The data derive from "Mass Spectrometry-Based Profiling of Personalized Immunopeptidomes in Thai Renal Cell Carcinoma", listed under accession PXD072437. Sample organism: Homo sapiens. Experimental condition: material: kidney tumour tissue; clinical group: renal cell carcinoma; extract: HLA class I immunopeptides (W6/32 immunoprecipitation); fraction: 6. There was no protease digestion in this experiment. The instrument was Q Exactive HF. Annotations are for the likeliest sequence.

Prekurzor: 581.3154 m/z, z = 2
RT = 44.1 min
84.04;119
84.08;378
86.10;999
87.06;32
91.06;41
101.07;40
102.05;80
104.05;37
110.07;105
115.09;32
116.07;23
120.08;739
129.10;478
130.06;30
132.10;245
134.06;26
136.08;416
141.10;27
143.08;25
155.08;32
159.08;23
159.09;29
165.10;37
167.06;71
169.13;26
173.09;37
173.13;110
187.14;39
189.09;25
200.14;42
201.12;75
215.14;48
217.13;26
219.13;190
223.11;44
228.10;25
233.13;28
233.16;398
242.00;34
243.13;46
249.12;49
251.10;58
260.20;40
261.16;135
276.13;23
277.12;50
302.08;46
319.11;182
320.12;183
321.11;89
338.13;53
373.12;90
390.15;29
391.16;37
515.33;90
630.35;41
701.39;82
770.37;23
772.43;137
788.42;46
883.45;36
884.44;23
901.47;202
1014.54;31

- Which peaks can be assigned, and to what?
  y1 +L at 132.10, y4 +NLR at 515.33, y5 +D at 630.35, y6 +A at 701.39, y7 +A at 772.43, y8 +E at 901.47, y9 +L at 1014.54, b2 +FL at 261.16, y8-H2O at 883.45, y8-NH3 at 884.44, a2 at 233.16, internal AA-CO at 115.09, internal AA at 143.08, internal LE-CO at 215.14, internal LE at 243.13, E-H2O immonium at 84.04, L/I immonium at 86.10, N immonium at 87.06, E immonium at 102.05, F immonium at 120.08

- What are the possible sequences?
  FLEAADNLRL
Match probability: 0.99
Could also be: none

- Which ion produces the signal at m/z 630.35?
  The peak at m/z 630.35 is assigned to y5, which represents the last 5 residues (DNLRL), charge 1+.

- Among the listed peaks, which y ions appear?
  y1, y4, y5, y6, y7, y8 and y9.